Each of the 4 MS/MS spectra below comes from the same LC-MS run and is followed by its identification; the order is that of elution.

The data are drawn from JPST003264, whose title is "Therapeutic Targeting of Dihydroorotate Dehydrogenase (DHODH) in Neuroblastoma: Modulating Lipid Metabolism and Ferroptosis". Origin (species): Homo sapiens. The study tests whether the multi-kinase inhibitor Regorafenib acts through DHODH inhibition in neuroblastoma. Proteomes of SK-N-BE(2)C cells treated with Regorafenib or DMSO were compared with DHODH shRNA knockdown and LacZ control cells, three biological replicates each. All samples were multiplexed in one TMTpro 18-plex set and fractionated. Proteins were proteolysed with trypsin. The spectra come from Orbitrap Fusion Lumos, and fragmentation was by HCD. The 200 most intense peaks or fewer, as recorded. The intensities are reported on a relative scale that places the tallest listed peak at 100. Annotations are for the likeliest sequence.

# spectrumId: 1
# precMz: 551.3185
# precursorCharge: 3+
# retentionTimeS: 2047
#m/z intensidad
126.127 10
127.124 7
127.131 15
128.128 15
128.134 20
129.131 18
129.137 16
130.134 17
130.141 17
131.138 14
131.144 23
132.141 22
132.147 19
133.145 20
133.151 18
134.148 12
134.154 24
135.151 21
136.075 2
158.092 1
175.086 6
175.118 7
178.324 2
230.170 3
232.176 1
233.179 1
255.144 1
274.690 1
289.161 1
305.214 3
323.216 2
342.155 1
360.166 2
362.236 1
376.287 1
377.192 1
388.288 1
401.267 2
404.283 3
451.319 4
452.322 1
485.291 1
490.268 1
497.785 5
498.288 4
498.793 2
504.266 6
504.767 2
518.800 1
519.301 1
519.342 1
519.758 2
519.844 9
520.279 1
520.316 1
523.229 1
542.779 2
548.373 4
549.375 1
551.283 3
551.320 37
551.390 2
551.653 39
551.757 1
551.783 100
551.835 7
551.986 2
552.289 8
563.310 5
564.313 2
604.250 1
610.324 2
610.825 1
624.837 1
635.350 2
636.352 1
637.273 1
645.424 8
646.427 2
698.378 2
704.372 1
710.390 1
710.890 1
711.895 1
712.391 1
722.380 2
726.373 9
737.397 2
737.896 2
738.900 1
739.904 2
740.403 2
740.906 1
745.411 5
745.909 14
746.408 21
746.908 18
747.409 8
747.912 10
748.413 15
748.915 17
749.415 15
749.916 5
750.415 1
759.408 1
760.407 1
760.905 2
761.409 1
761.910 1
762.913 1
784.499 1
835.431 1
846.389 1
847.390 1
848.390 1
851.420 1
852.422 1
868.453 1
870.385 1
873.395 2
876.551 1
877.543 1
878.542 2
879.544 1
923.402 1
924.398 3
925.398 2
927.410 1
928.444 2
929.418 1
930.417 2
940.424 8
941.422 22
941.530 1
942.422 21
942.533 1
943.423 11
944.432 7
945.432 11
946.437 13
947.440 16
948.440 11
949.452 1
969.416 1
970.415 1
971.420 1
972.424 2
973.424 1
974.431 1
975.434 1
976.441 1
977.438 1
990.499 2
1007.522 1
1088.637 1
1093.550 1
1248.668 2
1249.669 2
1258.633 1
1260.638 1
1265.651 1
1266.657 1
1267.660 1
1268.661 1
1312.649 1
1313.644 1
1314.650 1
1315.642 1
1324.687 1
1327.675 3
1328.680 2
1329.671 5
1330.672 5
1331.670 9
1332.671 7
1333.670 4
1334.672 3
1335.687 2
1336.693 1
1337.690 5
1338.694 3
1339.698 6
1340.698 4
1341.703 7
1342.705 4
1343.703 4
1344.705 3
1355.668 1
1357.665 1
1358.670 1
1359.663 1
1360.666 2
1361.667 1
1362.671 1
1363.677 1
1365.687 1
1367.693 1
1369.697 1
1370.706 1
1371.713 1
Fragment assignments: {"451.319": "y1", "548.373": "y2", "274.690": "y2++", "645.424": "y3", "323.216": "y3++", "401.267": "y4++", "1088.637": "y7", "1248.668": "y8", "624.837": "y8++", "404.283": "b1", "635.350": "b3", "722.380": "b4", "851.420": "b5", "1007.522": "b6", "504.266": "b6++", "784.499": "y4-NH3", "704.372": "b4-H2O", "990.499": "b6-NH3", "376.287": "a1", "551.320": "prec+++", "305.214": "intact tag", "126.127": "reporter", "127.124": "reporter", "127.131": "reporter", "128.128": "reporter", "128.134": "reporter", "129.131": "reporter", "129.137": "reporter", "130.134": "reporter", "130.141": "reporter", "131.138": "reporter", "131.144": "reporter", "132.141": "reporter", "132.147": "reporter", "133.145": "reporter", "133.151": "reporter", "134.148": "reporter", "134.154": "reporter", "135.151": "reporter", "452.322": "y1 iso1", "504.767": "b6++ iso1", "549.375": "y2 iso1", "551.653": "prec+++ iso1", "636.352": "b3 iso1", "646.427": "y3 iso1", "852.422": "b5 iso1", "1249.669": "y8 iso1"}
Suggested sequence: [TMTpro]-VC[Carbamidomethyl]ASERPPK[TMTpro]
Match confidence: 0.90
Elemental formula: C59[13C]14H124N16[15N]4O20S
Error: -2.2 ppm
From protein: Ubiquitin carboxyl-terminal hydrolase 13 (USP13, Q92995)
Organism: Homo sapiens

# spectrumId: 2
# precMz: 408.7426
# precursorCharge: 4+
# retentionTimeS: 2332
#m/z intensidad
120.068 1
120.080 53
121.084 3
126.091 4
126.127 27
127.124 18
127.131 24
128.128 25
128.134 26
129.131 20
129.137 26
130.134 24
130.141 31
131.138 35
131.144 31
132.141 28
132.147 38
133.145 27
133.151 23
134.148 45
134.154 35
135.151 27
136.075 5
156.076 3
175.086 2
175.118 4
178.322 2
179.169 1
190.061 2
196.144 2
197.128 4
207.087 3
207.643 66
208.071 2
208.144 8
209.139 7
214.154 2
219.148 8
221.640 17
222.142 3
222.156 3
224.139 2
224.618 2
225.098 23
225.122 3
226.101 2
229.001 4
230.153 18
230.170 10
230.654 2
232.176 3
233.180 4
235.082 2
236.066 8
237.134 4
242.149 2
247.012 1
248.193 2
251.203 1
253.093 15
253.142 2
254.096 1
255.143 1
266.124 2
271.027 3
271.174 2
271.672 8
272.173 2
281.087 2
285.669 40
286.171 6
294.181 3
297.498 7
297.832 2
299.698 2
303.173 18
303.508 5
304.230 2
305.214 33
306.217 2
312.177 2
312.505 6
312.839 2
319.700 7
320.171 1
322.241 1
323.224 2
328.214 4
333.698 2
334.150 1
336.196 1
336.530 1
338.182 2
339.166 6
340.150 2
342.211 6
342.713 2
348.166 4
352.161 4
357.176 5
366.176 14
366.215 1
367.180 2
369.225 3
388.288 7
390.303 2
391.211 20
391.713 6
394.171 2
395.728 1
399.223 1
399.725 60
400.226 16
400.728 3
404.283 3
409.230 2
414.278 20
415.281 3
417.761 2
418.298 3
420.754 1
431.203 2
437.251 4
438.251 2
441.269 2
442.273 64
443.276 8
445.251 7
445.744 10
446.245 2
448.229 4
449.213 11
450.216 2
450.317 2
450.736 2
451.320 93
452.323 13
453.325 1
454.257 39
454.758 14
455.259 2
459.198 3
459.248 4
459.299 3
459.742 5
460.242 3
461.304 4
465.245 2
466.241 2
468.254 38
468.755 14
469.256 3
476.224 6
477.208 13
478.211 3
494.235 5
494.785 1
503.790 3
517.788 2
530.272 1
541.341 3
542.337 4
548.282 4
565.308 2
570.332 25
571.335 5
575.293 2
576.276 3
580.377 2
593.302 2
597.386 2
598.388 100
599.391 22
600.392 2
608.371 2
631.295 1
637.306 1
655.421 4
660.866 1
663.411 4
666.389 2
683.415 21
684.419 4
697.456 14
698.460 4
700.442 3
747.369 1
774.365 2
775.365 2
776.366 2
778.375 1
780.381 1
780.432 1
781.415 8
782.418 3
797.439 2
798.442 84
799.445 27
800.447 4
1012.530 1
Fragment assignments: {"451.320": "y1", "598.388": "y2", "299.698": "y2++", "697.456": "y3", "417.761": "y4++", "442.273": "b1", "221.640": "b1++", "570.332": "b2", "285.669": "b2++", "683.415": "b3", "342.211": "b3++", "798.442": "b4", "399.725": "b4++", "468.254": "b5++", "312.505": "b5+++", "517.788": "b6++", "580.377": "y2-H2O", "666.389": "b3-NH3", "333.698": "b3-NH3++", "780.432": "b4-H2O", "781.415": "b4-NH3", "391.211": "b4-NH3++", "459.248": "b5-H2O++", "459.742": "b5-NH3++", "414.278": "a1", "542.337": "a2", "655.421": "a3", "209.139": "int. HV-CO", "214.154": "int. QL-CO", "225.098": "int. DH-CO", "237.134": "int. HV", "242.149": "int. QL", "253.093": "int. DH", "352.161": "int. DHV", "357.176": "int. QLD", "366.176": "int. LDH", "465.245": "int. LDHV", "494.235": "int. QLDH", "120.080": "imm F", "305.214": "intact tag", "126.127": "reporter", "127.124": "reporter", "127.131": "reporter", "128.128": "reporter", "128.134": "reporter", "129.131": "reporter", "129.137": "reporter", "130.134": "reporter", "130.141": "reporter", "131.138": "reporter", "131.144": "reporter", "132.141": "reporter", "132.147": "reporter", "133.145": "reporter", "133.151": "reporter", "134.148": "reporter", "134.154": "reporter", "135.151": "reporter", "121.084": "imm F iso1", "222.142": "b1++ iso1", "226.101": "int. DH-CO iso1", "254.096": "int. DH iso1", "286.171": "b2++ iso1", "306.217": "intact tag iso1", "312.839": "b5+++ iso1", "342.713": "b3++ iso1", "367.180": "int. LDH iso1", "391.713": "b4-NH3++ iso1", "400.226": "b4++ iso1", "400.728": "b4++ iso2", "415.281": "a1 iso1", "443.276": "b1 iso1", "452.323": "y1 iso1", "453.325": "y1 iso2", "460.242": "b5-NH3++ iso1", "468.755": "b5++ iso1", "469.256": "b5++ iso2", "571.335": "b2 iso1", "599.391": "y2 iso1", "600.392": "y2 iso2", "684.419": "b3 iso1", "698.460": "y3 iso1", "782.418": "b4-NH3 iso1", "799.445": "b4 iso1", "800.447": "b4 iso2"}
Suggested sequence: [TMTpro]-HQLDHVFK[TMTpro]
Match confidence: 0.99
Elemental formula: C63[13C]14H120N16[15N]4O18
Error: -1.7 ppm
From protein: Clustered mitochondria protein homolog (CLUH, O75153)
Organism: Homo sapiens

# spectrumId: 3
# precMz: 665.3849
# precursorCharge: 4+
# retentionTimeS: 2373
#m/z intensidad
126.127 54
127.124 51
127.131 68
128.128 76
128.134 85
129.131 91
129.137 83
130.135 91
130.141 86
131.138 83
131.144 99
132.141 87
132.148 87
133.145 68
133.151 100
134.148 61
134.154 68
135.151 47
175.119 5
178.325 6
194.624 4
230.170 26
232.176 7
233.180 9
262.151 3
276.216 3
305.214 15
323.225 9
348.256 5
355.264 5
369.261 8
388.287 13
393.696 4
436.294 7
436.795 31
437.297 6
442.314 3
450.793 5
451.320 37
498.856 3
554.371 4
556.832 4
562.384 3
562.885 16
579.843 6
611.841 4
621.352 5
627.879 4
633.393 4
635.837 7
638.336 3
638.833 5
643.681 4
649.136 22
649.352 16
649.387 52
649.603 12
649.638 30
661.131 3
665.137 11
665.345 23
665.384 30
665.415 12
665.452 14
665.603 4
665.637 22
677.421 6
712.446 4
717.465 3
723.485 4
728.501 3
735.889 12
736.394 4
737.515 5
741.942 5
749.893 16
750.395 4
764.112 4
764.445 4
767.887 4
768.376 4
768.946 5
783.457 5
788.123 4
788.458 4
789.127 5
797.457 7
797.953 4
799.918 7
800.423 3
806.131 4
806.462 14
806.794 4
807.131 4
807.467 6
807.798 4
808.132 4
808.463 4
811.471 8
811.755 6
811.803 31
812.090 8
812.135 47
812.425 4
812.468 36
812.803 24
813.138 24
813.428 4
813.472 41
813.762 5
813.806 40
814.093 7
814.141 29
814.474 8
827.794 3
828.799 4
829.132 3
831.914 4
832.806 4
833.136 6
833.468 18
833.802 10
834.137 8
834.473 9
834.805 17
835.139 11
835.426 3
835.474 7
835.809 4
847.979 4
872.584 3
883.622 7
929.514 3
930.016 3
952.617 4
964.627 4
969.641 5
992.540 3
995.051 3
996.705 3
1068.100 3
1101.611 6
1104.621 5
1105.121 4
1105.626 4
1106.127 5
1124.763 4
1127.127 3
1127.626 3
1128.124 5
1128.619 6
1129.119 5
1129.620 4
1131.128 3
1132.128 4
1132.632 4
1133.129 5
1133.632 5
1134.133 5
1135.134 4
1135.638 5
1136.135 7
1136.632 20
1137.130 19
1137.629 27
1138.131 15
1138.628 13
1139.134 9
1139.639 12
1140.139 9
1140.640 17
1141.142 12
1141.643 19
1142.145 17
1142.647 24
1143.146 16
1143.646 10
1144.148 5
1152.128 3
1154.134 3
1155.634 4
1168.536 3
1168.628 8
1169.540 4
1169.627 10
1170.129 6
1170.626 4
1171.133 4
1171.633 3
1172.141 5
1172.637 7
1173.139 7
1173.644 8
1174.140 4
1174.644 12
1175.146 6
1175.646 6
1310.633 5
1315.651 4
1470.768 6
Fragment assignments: {"451.320": "y1", "883.622": "y2", "442.314": "y2++", "996.705": "y3", "498.856": "y3++", "1124.763": "y4", "562.885": "y4++", "677.421": "y6++", "741.942": "y7++", "806.462": "y8++", "737.515": "b1", "369.261": "b1++", "450.793": "b2++", "767.887": "b7++", "831.914": "b8++", "554.371": "y4-NH3++", "797.457": "y8-H2O++", "1470.768": "b7-CH4SO", "872.584": "a2", "649.387": "prec-CH4SO++++", "661.131": "prec-NH3++++", "665.384": "prec++++", "305.214": "intact tag", "126.127": "reporter", "127.124": "reporter", "127.131": "reporter", "128.128": "reporter", "128.134": "reporter", "129.131": "reporter", "129.137": "reporter", "130.135": "reporter", "130.141": "reporter", "131.138": "reporter", "131.144": "reporter", "132.141": "reporter", "132.148": "reporter", "133.145": "reporter", "133.151": "reporter", "134.148": "reporter", "134.154": "reporter", "135.151": "reporter", "649.638": "prec-CH4SO++++ iso1", "797.953": "y8-H2O++ iso1"}
Suggested sequence: [TMTpro]-K[TMTpro]YM[Oxidation]EENDQLK[TMTpro]K[TMTpro]
Match confidence: 0.99
Elemental formula: C93[13C]28H200N20[15N]8O34S
Error: -3.7 ppm
From protein: B-cell receptor-associated protein 31 (BCAP31, P51572)
Organism: Homo sapiens

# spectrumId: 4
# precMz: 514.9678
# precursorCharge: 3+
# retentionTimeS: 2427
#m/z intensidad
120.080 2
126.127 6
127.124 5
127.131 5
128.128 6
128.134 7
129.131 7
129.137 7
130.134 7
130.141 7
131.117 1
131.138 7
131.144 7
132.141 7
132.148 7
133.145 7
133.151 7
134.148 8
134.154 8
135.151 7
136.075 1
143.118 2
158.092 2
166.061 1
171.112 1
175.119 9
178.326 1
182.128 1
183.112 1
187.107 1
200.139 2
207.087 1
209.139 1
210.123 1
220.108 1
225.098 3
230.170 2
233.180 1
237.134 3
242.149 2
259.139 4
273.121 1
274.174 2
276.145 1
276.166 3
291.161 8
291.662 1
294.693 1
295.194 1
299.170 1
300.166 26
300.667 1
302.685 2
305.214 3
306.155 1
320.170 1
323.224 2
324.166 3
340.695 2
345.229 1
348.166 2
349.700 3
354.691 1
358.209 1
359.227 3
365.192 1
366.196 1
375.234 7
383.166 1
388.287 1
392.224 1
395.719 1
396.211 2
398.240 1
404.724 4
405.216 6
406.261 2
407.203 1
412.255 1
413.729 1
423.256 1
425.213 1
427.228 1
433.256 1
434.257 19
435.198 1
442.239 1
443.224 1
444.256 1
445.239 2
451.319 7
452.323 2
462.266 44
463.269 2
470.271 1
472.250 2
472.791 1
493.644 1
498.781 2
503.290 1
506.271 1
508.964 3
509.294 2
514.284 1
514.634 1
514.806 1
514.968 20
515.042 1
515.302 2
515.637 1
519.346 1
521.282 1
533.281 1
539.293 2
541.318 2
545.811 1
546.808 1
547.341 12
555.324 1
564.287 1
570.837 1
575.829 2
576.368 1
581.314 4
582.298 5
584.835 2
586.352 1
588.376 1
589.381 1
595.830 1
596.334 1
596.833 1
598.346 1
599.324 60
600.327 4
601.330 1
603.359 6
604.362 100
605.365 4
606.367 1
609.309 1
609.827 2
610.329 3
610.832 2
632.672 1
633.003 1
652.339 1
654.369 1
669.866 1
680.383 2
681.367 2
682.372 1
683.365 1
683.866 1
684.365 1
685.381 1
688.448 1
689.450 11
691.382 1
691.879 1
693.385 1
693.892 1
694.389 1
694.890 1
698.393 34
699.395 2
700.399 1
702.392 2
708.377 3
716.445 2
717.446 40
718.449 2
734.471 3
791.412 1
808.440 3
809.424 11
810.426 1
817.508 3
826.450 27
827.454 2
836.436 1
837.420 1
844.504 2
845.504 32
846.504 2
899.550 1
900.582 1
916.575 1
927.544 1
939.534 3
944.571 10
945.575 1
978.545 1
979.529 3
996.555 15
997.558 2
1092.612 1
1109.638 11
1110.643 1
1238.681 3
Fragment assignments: {"175.119": "y1", "276.166": "y2", "375.234": "y3", "462.266": "y4", "599.324": "y5", "300.166": "y5++", "698.393": "y6", "349.700": "y6++", "826.450": "y7", "413.729": "y7++", "939.534": "y8", "470.271": "y8++", "996.555": "y9", "498.781": "y9++", "1109.638": "y10", "555.324": "y10++", "434.257": "b1", "547.341": "b2", "604.362": "b3", "717.446": "b4", "845.504": "b5", "944.571": "b6", "541.318": "b7++", "584.835": "b8++", "158.092": "y1-NH3", "259.139": "y2-NH3", "358.209": "y3-NH3", "444.256": "y4-H2O", "445.239": "y4-NH3", "581.314": "y5-H2O", "582.298": "y5-NH3", "291.161": "y5-H2O++", "680.383": "y6-H2O", "681.367": "y6-NH3", "340.695": "y6-H2O++", "808.440": "y7-H2O", "809.424": "y7-NH3", "404.724": "y7-H2O++", "405.216": "y7-NH3++", "978.545": "y9-H2O", "979.529": "y9-NH3", "1092.612": "y10-NH3", "546.808": "y10-NH3++", "586.352": "b3-H2O", "927.544": "b6-NH3", "575.829": "b8-H2O++", "406.261": "a1", "519.346": "a2", "576.368": "a3", "689.450": "a4", "817.508": "a5", "916.575": "a6", "508.964": "prec-H2O+++", "514.968": "prec+++", "143.118": "int. LG-CO", "171.112": "int. LG", "187.107": "int. SV", "207.087": "int. HS-H2O", "209.139": "int. VH-CO", "225.098": "int. HS", "237.134": "int. VH", "242.149": "int. IQ", "299.170": "int. GIQ", "306.155": "int. VHS-H2O", "324.166": "int. VHS", "365.192": "int. QVH", "398.240": "int. GIQV", "412.255": "int. LGIQ", "425.213": "int. HSVT", "305.214": "intact tag", "126.127": "reporter", "127.124": "reporter", "127.131": "reporter", "128.128": "reporter", "128.134": "reporter", "129.131": "reporter", "129.137": "reporter", "130.134": "reporter", "130.141": "reporter", "131.138": "reporter", "131.144": "reporter", "132.141": "reporter", "132.148": "reporter", "133.145": "reporter", "133.151": "reporter", "134.148": "reporter", "134.154": "reporter", "135.151": "reporter", "291.662": "y5-H2O++ iso1", "300.667": "y5++ iso1", "463.269": "y4 iso1", "509.294": "prec-H2O+++ iso1", "515.302": "prec+++ iso1", "515.637": "prec+++ iso2", "600.327": "y5 iso1", "601.330": "y5 iso2", "605.365": "b3 iso1", "606.367": "b3 iso2", "682.372": "y6-NH3 iso1", "699.395": "y6 iso1", "700.399": "y6 iso2", "718.449": "b4 iso1", "810.426": "y7-NH3 iso1", "827.454": "y7 iso1", "846.504": "b5 iso1", "945.575": "b6 iso1", "997.558": "y9 iso1", "1110.643": "y10 iso1"}
Suggested sequence: [TMTpro]-ELGIQVHSVTR
Match confidence: 0.99
Elemental formula: C61[13C]7H116N18[15N]2O20
Error: -2.2 ppm
From protein: Probable ATP-dependent RNA helicase DDX27 (DDX27, Q96GQ7)
Organism: Homo sapiens